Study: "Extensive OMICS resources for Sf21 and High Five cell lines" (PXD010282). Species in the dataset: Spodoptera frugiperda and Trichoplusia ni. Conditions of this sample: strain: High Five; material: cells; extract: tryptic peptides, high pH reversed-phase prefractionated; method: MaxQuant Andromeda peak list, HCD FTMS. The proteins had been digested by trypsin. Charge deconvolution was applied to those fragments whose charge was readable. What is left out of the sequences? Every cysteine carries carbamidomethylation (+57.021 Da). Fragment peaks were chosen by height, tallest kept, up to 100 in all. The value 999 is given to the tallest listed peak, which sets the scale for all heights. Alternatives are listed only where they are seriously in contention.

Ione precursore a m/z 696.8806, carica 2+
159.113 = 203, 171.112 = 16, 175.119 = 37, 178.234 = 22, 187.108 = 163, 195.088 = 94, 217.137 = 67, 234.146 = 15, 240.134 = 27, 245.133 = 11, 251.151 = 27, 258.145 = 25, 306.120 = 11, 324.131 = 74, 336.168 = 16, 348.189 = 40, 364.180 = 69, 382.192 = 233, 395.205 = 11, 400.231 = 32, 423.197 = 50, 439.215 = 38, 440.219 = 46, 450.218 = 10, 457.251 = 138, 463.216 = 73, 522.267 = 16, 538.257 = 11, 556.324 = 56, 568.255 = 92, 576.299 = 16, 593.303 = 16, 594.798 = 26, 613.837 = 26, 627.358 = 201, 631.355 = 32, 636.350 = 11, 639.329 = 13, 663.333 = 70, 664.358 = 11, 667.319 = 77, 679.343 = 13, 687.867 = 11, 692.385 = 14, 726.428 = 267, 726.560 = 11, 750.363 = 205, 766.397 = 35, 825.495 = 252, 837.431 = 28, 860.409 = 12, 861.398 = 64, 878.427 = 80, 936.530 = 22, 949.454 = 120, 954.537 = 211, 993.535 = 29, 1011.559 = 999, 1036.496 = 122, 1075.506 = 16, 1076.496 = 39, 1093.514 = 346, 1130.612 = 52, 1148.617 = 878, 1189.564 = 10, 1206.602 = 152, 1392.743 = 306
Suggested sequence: MLHGEVVAVGPGAR, 90%
Mods: none
Molecular formula: C60H101N19O17S
Precursor mass error: +8.8 ppm
Explained intensity: 68%
Cleavages seen: 11 of 13
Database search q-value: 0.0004
Species: Trichoplusia ni
Neutral mass: 1391.747 Da
Order taken from the database: P11-A13
Peak labels:
internal-VA 171.112
y1 175.119
internal-HG 195.088
a2 217.137
b2 245.133
internal-LH 251.151
internal-HGE-H2O 306.120
internal-HGE 324.131
b3-H2O 364.180
b3 382.192
y4 400.231
internal-HGEV 423.197
b4 439.215
y5 457.251
y6 556.324
b5 568.255
y7 627.358
y13++ 631.355
a6 639.329
b6 667.319
precursor-H2O++ 687.867
y8 726.428
b7 766.397
y9 825.495
b8 837.431
y10-H2O 936.530
y10 954.537
y11 1011.559
y12-H2O 1130.612
y12 1148.617
precursor 1392.743